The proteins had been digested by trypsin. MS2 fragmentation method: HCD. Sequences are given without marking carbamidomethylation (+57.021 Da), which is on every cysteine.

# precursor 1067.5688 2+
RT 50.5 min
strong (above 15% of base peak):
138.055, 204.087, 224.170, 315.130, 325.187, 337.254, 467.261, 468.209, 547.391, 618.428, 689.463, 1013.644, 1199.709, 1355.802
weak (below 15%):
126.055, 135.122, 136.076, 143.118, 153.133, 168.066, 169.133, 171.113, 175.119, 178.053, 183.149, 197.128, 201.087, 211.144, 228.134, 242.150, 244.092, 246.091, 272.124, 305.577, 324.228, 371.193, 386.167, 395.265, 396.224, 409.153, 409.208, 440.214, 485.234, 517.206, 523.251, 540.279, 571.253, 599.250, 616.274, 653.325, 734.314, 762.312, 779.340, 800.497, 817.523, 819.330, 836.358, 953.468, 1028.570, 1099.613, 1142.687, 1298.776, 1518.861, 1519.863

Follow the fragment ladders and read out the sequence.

The precursor at m/z 1067.5688, charge 2+, has a neutral mass of 2133.123 Da.

y series, read from the C-terminus, starting from water plus a proton (19.018):
y1 153.133: +134.115 = K(+6.02)
y2 224.170: +71.037 = A
y3 337.254: +113.084 = L/I
y5 547.391: +210.137 = perhaps L/I + P (order unknown)
y6 618.428: +71.037 = A
y7 689.463: +71.035 = A
y8 817.523: +128.060 = Q
y10 1013.644: +196.121 = perhaps P + V (order unknown)
y11 1142.687: +129.043 = E
y12 1199.709: +57.022 = G
y13 1298.776: +99.067 = V
y14 1355.802: +57.026 = G
y15 1518.861: +163.059 = Y
From the last y ion up to MH+: 615.27 = an unread stretch

b ladder, read from the N-terminal end, beginning with a proton (1.007):
b2 171.113: +170.106 = perhaps A + V, or G + L/I (order unknown)
b3 242.150: +71.037 = A
b4 371.193: +129.043 = E
b5 485.234: +114.041 = N
b6 616.274: +131.040 = M
b7 779.340: +163.066 = Y
b8 836.358: +57.018 = G

These steps get as far as [170.106]AENMYGVGE[196.121]QAA[210.137]LAK[Label:13C(6)], leaving the gaps open. L = Leu or Ile.

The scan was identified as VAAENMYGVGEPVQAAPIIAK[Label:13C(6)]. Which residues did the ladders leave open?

VA weighs 170.106, for the gap of 170.106.
PV weighs 196.121, for the gap of 196.121.
PI weighs 210.137, for the gap of 210.137.
Whole peptide: calculated 2133.124 Da, measured 2133.123.

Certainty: 0.99
Ion assignments: 135.122 -> y1-H2O+, 136.076 -> Y immonium, 143.118 -> a2+, 153.133 -> y1+, 169.133 -> int. PV-CO, 171.113 -> b2+, 183.149 -> int. PI-CO, 197.128 -> int. PV, 201.087 -> int. AE, 211.144 -> int. PI, 224.170 -> y2+, 228.134 -> int. VQ, 242.150 -> b3+, 244.092 -> int. EN, 246.091 -> int. NM, 272.124 -> int. AAE, 315.130 -> int. AEN, 324.228 -> int. PII, 325.187 -> int. PVQ, 337.254 -> y3+, 371.193 -> b4+, 386.167 -> int. AAEN, 395.265 -> int. APII, 396.224 -> int. PVQA, 409.153 -> int. NMY, 467.261 -> int. PVQAA, 468.209 -> b5-NH3+, 485.234 -> b5+, 547.391 -> y5+, 599.250 -> b6-NH3+, 616.274 -> b6+, 618.428 -> y6+, 689.463 -> y7+, 762.312 -> b7-NH3+, 779.340 -> b7+, 800.497 -> y8-NH3+, 817.523 -> y8+, 819.330 -> b8-NH3+, 836.358 -> b8+, 1013.644 -> y10+, 1142.687 -> y11+, 1199.709 -> y12+, 1298.776 -> y13+, 1355.802 -> y14+, 1518.861 -> y15+, 1519.863 -> y15+ isotope